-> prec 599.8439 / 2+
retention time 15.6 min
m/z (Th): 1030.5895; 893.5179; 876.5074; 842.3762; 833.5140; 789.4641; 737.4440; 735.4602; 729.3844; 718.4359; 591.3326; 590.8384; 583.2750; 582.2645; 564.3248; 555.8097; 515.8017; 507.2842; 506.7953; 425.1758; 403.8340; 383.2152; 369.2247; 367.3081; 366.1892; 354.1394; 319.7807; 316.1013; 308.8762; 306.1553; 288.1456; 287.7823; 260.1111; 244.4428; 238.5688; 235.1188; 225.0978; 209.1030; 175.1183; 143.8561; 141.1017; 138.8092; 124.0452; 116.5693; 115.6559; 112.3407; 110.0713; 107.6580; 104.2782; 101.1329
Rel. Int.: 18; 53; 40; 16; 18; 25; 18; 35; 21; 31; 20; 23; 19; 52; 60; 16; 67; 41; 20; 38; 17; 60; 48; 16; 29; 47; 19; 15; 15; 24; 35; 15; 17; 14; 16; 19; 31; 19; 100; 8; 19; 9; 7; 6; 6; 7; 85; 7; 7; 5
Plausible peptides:
#1 APHSAPLRPPR 99%
Mods: none | Chemical formula: C53H87N19O13 | Theoretical neutral mass: 1197.6731 Da | Precursor mass error: +0.1 ppm | Bond coverage: 6 of 10 | Order not shown by the fragments: S4-A5, P6-R8
Assigned peaks: 175.1183 = y1; 110.0713 = Imm-H; 515.8017 = y9++; 564.3248 = y10++; 369.2247 = y3; 507.2842 = y9-NH3++; 876.5074 = y8-NH3; 288.1456 = b3-H2O; 735.4602 = y6; 225.0978 = internal HS; 718.4359 = y6-NH3; 789.4641 = y7-NH3; 306.1553 = b3; 590.8384 = precursor-H2O++; 591.3326 = precursor-NH3++; 506.7953 = y9-H2O++; 235.1188 = internal PH; 141.1017 = a2; 1030.5895 = y9; 555.8097 = y10-NH3++

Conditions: Sample details: run type: standard. MS2 fragmentation method: HCD. Source: synthetic peptides.